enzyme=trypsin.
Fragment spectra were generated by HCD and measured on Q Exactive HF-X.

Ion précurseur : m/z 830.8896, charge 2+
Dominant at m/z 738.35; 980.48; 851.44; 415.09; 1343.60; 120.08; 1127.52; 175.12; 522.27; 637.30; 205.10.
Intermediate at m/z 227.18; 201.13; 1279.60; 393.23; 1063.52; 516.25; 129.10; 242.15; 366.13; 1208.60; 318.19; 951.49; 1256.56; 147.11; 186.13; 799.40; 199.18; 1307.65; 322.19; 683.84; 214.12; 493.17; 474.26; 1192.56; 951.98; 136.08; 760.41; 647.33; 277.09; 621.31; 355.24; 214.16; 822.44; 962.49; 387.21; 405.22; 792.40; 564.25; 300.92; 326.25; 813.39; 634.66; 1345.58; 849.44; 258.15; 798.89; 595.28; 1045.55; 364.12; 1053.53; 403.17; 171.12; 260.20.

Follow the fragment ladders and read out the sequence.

At charge 2+, a precursor m/z of 830.8896 gives a neutral mass of 1659.765 Da.

The y series goes from the C-terminus, and its starting value is water plus a proton (19.018):
y1 175.12: +156.10 = R
y2 322.19: +147.07 = F
y3 393.23: +71.04 = A
y4 522.27: +129.04 = E
y5 637.30: +115.03 = D
y6 738.35: +101.05 = T
y7 851.44: +113.09 = L/I
y8 980.48: +129.04 = E
y9 1127.52: +147.04 = M(+15.99)
y10 1256.56: +129.04 = E
y11 1343.60: +87.04 = S
Difference between MH+ and the last y ion: 317.17 = an unread stretch

The b ladder begins at 1.007 (a proton) and is read from the N-terminus:
b2 205.10: +204.09 = perhaps F + G (order unknown)
b3 318.19: +113.09 = L/I
b4 405.22: +87.03 = S

Result: [gap 204.09]LSEM[Oxidation]ELTDEAFR, incomplete where a mass is shown. Leu and Ile weigh the same, so both are written L.

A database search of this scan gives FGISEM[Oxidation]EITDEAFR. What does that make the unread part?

FG weighs 204.090, for the gap of 204.09.
Its calculated mass is 1659.745 Da, and the precursor gives 1659.765.

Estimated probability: 0.99
Assigned peaks: 175.12 -> y1, 322.19 -> y2, 393.23 -> y3, 522.27 -> y4, 637.30 -> y5, 738.35 -> y6, 851.44 -> y7, 980.48 -> y8, 1127.52 -> y9, 1256.56 -> y10, 1343.60 -> y11, 205.10 -> b2, 318.19 -> b3, 405.22 -> b4, 1063.52 -> y9-CH4SO, 1192.56 -> y10-CH4SO, 1279.60 -> y11-CH4SO, 387.21 -> b4-H2O, 516.25 -> b5-H2O, 798.89 -> precursor-CH4SO^2+, 171.12 -> int GI, 201.13 -> int IS, 258.15 -> int GIS, 277.09 -> int EM[Oxidation], 364.12 -> int SEM[Oxidation], 493.17 -> int SEM[Oxidation]E, 120.08 -> immonium F, 799.40 -> precursor-CH4SO^2+ isotope